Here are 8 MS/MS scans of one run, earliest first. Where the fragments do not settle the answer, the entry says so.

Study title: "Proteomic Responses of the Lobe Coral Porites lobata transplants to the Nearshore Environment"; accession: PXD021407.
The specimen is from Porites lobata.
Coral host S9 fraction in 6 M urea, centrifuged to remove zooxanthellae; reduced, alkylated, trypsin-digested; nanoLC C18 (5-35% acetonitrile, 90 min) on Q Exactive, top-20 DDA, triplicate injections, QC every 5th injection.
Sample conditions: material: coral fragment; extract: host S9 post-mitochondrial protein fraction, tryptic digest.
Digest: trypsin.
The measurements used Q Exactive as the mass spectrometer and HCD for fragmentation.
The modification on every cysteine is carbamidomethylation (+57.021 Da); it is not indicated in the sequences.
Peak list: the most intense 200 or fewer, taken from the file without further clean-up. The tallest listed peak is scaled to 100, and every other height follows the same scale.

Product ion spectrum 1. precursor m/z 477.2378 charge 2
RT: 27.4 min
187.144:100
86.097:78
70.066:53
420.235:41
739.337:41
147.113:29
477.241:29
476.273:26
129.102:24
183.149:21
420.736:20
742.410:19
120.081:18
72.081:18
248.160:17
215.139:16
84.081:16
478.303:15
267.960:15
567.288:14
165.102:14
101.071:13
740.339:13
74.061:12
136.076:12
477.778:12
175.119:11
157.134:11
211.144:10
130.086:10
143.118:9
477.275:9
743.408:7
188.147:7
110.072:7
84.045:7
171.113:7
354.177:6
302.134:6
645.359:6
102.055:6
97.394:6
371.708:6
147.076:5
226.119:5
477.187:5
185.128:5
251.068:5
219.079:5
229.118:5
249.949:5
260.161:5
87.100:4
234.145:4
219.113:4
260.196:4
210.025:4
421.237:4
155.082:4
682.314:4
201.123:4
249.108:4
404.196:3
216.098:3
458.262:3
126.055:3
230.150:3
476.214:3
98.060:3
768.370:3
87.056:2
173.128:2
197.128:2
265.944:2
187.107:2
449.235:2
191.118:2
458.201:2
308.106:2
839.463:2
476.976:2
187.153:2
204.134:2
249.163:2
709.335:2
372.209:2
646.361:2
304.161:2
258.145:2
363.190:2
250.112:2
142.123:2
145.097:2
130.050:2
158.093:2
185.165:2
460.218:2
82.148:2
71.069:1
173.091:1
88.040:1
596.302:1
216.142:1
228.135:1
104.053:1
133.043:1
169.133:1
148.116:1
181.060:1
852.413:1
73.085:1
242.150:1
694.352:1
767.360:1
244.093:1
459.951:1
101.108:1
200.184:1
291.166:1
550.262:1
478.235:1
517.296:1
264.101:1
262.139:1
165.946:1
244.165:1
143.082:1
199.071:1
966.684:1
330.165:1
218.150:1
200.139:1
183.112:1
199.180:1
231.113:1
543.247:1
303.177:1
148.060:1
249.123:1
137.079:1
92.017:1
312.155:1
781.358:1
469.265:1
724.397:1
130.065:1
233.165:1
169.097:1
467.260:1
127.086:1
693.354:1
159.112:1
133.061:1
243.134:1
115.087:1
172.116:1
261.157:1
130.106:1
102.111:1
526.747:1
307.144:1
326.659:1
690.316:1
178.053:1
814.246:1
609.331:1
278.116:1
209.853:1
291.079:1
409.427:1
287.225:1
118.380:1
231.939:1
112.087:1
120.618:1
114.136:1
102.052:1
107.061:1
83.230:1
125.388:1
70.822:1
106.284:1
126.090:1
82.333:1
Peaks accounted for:
175.119  y1
303.177  y2
567.288  y4
682.314  y5
739.337  y6
852.413  y7
215.139  b2
158.093  y1-NH3
550.262  y4-NH3
197.128  b2-H2O
74.061  a1
187.144  a2
244.165  a3
477.241  parent^2+
84.045  immonium Q-NH3
86.097  immonium L/I
88.040  immonium D
101.071  immonium Q
112.087  immonium R-NH3
136.076  immonium Y
87.100  immonium L/I iso1
137.079  immonium Y iso1
188.147  a2 iso1
216.142  b2 iso1
740.339  y6 iso1
Plausible peptides:
1) TLGDTYQR	good, 85%
Mods: none; Molecular formula: C40H64N12O15

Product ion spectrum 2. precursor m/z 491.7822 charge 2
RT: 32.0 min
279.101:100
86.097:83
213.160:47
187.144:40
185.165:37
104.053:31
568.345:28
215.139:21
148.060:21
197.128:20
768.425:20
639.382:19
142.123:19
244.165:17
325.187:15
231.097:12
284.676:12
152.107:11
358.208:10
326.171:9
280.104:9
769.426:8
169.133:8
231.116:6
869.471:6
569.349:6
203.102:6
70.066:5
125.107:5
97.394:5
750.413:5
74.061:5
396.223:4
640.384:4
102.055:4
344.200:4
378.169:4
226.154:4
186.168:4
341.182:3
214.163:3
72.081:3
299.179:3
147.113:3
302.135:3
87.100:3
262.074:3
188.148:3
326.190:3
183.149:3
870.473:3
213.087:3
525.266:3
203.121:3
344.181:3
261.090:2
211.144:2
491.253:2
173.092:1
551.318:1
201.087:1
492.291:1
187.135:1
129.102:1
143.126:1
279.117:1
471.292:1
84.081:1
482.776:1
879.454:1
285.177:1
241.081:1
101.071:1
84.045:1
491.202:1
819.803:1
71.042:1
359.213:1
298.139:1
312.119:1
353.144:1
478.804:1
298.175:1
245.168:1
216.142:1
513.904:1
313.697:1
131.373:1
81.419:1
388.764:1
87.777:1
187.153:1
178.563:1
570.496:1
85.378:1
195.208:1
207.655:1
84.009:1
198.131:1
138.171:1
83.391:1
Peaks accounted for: nothing assigned
Plausible peptides: not identified

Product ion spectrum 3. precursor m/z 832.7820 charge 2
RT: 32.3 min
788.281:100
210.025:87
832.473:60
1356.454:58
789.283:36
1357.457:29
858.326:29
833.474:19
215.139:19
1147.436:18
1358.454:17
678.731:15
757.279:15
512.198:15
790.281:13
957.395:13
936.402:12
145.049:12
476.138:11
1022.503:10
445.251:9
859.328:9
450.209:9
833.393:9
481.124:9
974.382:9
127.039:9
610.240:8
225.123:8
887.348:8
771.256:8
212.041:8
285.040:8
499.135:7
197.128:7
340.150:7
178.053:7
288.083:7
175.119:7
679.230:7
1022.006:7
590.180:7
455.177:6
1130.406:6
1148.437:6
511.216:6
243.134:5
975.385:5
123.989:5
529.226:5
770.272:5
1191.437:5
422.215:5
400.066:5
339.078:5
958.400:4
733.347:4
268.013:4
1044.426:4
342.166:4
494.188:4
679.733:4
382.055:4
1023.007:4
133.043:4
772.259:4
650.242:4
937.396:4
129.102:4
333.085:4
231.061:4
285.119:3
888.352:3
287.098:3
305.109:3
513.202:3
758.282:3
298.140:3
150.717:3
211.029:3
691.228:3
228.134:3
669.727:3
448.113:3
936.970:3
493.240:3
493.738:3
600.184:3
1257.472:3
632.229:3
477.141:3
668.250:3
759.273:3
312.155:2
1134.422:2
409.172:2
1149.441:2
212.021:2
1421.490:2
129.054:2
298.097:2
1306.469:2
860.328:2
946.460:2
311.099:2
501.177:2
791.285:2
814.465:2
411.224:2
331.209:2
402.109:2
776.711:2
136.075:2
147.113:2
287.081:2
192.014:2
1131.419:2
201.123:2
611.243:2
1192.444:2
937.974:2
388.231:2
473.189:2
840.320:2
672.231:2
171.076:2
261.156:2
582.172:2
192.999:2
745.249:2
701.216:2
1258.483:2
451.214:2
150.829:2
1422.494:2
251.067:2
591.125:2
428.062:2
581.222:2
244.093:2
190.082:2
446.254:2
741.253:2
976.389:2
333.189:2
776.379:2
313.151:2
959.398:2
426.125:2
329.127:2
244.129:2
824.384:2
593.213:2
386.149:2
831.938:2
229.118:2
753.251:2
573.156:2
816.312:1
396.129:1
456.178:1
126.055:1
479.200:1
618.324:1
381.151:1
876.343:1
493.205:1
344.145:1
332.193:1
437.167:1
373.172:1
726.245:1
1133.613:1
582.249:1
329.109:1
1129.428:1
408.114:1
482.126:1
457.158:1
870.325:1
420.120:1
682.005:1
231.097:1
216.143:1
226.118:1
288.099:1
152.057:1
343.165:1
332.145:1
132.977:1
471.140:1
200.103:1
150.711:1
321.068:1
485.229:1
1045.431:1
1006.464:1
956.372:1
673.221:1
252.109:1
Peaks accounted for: nothing assigned
Plausible peptides: no confident match

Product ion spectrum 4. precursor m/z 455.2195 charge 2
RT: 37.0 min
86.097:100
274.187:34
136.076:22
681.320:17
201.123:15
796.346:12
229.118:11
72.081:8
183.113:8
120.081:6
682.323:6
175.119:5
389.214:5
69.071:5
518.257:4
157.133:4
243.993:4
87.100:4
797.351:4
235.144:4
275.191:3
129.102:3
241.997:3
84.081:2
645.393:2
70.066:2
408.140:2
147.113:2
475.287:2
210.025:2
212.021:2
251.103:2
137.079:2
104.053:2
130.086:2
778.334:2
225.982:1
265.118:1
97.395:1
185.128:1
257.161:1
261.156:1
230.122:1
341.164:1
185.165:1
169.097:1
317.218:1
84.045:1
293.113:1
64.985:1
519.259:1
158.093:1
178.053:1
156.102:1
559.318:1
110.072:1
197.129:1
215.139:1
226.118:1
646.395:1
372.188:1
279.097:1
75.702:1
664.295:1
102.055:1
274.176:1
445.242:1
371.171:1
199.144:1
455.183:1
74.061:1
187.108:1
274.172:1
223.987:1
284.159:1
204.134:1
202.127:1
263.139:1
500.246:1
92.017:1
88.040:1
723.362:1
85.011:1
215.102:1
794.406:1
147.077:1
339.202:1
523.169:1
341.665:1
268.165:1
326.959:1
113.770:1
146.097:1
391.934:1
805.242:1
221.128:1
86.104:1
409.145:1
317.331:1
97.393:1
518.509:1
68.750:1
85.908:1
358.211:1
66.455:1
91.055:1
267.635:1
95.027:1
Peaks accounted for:
175.119  y1
274.187  y2
389.214  y3
518.257  y4
681.320  y5
341.164  y5^2+
796.346  y6
229.118  b2
158.093  y1-NH3
257.161  y2-NH3
372.188  y3-NH3
500.246  y4-H2O
664.295  y5-NH3
778.334  y6-H2O
201.123  a2
187.108  DV-CO internal
215.102  DV internal
251.103  DY-CO internal
265.118  YE-CO internal
279.097  DY internal
293.113  YE internal
408.140  DYE internal
523.169  DYED internal
72.081  immonium V
84.045  immonium E-H2O
86.097  immonium L/I
88.040  immonium D
102.055  immonium E
136.076  immonium Y
87.100  immonium L/I iso1
137.079  immonium Y iso1
202.127  a2 iso1
230.122  b2 iso1
275.191  y2 iso1
341.665  y5^2+ iso1
409.145  DYE internal iso1
519.259  y4 iso1
682.323  y5 iso1
797.351  y6 iso1
Plausible peptides:
1) IDYEDVR	good, 95%
Mods: none; Molecular formula: C39H60N10O15; Species: Porites lobata

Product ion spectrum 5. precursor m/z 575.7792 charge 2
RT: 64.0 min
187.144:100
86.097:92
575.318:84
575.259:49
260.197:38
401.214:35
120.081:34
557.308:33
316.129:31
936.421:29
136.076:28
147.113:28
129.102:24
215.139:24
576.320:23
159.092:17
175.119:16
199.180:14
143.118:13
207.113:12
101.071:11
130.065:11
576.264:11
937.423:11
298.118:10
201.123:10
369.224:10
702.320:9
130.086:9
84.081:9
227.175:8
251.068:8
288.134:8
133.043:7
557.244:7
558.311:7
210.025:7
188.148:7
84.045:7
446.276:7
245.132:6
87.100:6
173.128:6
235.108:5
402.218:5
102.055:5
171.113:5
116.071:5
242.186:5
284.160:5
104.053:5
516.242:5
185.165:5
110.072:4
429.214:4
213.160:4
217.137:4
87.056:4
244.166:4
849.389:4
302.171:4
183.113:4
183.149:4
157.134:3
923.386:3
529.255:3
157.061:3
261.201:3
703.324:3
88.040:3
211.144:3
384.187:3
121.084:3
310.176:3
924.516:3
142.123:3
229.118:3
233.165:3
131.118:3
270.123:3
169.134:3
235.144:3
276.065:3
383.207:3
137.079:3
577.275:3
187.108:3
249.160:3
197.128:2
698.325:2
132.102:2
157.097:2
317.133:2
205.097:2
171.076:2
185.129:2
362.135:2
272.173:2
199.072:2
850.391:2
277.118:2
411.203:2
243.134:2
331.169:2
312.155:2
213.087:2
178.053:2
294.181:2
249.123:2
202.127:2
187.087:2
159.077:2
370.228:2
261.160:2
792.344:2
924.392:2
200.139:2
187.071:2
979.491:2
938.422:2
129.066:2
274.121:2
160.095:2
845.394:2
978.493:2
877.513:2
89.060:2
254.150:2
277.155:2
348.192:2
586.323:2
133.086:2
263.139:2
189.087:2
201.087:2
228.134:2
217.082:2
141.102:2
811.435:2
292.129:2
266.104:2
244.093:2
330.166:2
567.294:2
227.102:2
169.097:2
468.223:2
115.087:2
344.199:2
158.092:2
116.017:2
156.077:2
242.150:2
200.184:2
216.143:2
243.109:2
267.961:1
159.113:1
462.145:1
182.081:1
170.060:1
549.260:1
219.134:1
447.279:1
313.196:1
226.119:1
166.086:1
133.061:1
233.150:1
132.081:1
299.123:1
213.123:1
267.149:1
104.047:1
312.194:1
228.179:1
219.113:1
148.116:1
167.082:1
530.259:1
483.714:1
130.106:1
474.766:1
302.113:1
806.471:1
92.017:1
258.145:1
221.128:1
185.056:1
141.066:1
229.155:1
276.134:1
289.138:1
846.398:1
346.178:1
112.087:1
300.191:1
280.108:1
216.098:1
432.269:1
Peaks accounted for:
175.119  y1
401.214  y3
516.242  y4
702.320  y5
849.389  y6
936.421  y7
215.139  b2
302.171  b3
158.092  y1-NH3
383.207  y3-H2O
384.187  y3-NH3
197.128  b2-H2O
284.160  b3-H2O
187.144  a2
173.128  IS-CO internal
183.113  IS-H2O internal
201.123  IS internal
207.113  SF-CO internal
213.087  DP internal
227.102  PE internal
235.108  SF internal
274.121  WD-CO internal
302.113  WD internal
348.192  ISF internal
84.045  immonium E-H2O
86.097  immonium L/I
88.040  immonium D
102.055  immonium E
112.087  immonium R-NH3
120.081  immonium F
159.092  immonium W
87.100  immonium L/I iso1
121.084  immonium F iso1
160.095  immonium W iso1
188.148  a2 iso1
202.127  IS internal iso1
216.143  b2 iso1
402.218  y3 iso1
703.324  y5 iso1
850.391  y6 iso1
937.423  y7 iso1
938.422  y7 iso2
Plausible peptides:
1) TISFWDPER	good, 90%
Mods: none; Molecular formula: C53H75N13O16; Species: Porites lobata

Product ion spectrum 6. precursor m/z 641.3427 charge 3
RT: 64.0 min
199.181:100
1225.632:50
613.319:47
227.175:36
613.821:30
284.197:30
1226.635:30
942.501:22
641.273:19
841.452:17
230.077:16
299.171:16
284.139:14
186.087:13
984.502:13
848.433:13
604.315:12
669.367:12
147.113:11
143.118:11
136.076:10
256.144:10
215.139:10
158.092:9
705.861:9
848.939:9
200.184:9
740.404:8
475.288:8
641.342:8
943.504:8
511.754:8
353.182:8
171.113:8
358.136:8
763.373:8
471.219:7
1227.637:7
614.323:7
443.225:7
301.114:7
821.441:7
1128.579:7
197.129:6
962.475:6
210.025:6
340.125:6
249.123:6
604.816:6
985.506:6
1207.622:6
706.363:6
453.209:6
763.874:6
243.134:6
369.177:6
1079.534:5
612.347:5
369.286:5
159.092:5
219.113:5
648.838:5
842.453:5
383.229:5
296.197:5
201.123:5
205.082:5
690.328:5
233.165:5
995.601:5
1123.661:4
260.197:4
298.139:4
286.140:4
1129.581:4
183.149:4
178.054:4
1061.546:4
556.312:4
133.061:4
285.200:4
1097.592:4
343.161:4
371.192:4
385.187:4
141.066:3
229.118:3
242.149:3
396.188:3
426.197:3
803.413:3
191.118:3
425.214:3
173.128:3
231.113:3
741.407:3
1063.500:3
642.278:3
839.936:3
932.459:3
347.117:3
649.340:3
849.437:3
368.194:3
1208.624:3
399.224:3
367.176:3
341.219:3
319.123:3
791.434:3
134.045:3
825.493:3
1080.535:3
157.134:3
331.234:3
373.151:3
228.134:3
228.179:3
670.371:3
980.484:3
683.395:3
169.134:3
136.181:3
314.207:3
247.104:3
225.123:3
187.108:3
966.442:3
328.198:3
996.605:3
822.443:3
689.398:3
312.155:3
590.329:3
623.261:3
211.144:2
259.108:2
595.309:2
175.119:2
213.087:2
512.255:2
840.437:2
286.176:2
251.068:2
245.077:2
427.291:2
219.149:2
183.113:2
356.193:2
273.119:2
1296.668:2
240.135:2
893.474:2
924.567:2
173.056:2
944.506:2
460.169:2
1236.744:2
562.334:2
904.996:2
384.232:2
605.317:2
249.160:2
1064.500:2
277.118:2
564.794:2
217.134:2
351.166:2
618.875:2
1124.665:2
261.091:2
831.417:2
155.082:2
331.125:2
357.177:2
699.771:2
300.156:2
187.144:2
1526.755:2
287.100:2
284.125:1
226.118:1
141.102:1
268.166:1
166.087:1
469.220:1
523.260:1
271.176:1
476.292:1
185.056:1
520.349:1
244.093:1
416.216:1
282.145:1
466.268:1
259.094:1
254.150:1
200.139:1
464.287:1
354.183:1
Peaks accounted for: nothing assigned
Plausible peptides: unidentified

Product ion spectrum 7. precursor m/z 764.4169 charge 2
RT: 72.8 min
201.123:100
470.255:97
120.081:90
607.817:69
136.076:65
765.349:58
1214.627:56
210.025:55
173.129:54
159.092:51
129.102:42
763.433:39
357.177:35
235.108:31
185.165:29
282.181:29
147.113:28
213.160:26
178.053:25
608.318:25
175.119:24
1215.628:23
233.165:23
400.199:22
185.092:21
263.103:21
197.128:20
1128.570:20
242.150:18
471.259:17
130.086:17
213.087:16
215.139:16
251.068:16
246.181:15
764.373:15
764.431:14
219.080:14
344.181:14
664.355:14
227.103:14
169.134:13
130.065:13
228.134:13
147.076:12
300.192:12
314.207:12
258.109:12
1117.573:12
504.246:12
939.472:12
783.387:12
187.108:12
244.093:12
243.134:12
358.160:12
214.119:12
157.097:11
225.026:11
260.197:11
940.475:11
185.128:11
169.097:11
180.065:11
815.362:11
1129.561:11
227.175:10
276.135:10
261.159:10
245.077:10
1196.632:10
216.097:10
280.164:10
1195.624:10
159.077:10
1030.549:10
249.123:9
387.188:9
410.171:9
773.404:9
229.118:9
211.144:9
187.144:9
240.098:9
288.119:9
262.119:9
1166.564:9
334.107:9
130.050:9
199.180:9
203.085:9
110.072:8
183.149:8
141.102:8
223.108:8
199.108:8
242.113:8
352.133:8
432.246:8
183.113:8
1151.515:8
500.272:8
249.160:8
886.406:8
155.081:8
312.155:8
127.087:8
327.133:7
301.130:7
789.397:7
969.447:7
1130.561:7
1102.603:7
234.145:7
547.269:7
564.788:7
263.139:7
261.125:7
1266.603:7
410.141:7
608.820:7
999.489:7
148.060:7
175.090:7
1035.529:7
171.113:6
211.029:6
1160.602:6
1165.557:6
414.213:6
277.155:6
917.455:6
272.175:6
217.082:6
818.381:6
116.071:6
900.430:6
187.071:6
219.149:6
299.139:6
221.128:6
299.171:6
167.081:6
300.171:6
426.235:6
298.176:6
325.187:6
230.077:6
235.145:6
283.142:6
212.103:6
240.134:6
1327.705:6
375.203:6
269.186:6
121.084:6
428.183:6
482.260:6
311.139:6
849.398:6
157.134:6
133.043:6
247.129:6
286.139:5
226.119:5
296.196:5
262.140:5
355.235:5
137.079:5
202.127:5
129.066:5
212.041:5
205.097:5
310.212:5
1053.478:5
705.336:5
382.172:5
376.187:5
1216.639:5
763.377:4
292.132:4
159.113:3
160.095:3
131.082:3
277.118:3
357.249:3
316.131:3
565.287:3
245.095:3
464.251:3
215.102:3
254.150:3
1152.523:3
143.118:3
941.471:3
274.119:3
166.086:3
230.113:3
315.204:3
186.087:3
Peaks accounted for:
246.181  y2
432.246  y4
547.269  y5
789.397  y7
917.455  y8
1030.549  y9
1117.573  y10
1214.627  y11
607.817  y11^2+
1327.705  y12
664.355  y12^2+
201.123  b2
314.207  b3
900.430  y8-NH3
183.113  b2-H2O
296.196  b3-H2O
173.129  a2
280.164  LPS-H2O internal
286.139  LDG internal
298.176  LPS internal
358.160  ELD internal
426.235  PSIQ internal
202.127  b2 iso1
608.318  y11^2+ iso1
608.820  y11^2+ iso2
1215.628  y11 iso1
1216.639  y11 iso2
Plausible peptides:
1) SLLPSIQELDGEKV	good, 85%
Mods: none; Molecular formula: C67H114N16O24; Species: Porites lobata

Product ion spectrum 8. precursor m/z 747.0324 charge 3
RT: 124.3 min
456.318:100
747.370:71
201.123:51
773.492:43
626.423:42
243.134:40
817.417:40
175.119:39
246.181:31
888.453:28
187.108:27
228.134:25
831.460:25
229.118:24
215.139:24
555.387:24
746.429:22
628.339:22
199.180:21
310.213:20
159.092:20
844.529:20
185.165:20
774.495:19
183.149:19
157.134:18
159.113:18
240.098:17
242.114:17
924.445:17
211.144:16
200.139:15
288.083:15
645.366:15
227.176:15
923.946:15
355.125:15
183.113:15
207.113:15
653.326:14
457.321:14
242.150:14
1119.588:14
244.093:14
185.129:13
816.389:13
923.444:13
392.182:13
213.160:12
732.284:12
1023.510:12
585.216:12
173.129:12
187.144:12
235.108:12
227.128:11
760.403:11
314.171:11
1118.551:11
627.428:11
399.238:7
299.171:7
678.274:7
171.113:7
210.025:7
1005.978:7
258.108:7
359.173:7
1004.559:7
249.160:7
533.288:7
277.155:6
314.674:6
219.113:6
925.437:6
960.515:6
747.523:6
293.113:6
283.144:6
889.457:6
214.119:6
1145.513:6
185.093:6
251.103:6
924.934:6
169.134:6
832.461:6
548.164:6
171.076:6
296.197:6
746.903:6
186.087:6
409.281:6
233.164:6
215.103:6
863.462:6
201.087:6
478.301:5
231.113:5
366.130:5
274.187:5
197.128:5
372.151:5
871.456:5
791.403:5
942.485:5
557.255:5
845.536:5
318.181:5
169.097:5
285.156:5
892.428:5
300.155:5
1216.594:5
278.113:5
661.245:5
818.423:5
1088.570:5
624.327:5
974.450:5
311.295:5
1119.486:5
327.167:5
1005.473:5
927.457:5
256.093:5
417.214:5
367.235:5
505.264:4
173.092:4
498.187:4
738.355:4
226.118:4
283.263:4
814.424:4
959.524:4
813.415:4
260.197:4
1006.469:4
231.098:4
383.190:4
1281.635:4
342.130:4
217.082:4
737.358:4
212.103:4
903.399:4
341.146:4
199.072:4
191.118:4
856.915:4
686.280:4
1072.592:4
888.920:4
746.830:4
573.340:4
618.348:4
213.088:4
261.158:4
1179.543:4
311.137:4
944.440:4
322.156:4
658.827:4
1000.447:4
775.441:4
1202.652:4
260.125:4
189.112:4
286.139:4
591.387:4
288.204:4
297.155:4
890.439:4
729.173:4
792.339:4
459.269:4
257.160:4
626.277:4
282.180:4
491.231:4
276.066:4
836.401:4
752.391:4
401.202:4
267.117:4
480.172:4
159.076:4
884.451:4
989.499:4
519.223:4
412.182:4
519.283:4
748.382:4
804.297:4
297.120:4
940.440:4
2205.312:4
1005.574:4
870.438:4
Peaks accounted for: nothing assigned
Plausible peptides: no peptide assigned